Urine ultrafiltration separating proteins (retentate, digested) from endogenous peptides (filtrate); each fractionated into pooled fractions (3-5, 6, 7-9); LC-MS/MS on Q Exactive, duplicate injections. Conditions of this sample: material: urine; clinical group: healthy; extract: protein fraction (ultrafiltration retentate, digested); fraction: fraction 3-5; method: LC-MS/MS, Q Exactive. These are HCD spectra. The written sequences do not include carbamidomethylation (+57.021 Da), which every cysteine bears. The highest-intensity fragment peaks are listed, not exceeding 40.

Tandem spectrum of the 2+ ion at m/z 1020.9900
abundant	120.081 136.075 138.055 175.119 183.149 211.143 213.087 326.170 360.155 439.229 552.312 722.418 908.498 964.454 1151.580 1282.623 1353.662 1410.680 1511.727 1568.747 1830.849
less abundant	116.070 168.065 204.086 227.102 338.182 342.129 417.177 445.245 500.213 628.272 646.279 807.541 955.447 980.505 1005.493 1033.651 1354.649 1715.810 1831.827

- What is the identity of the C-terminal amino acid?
  That is arginine (R).

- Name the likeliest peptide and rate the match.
  IPDFGTGAMENWGLITYR - probable

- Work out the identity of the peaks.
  {"y1": 175.119, "y2": 338.182, "y3": 439.229, "y4": 552.312, "y6": 722.418, "y7": 908.498, "y9": 1151.580, "y10": 1282.623, "y11": 1353.662, "y12": 1410.680, "y13": 1511.727, "y14": 1568.747, "y15": 1715.810, "y16": 1830.849, "y17²⁺": 964.454, "b2": 211.143, "b3": 326.170, "y17-H2O²⁺": 955.447, "a2": 183.149, "internal PD": 213.087, "internal PDF": 360.155, "internal PDFG": 417.177, "imm(F)": 120.081, "imm(Y)": 136.075}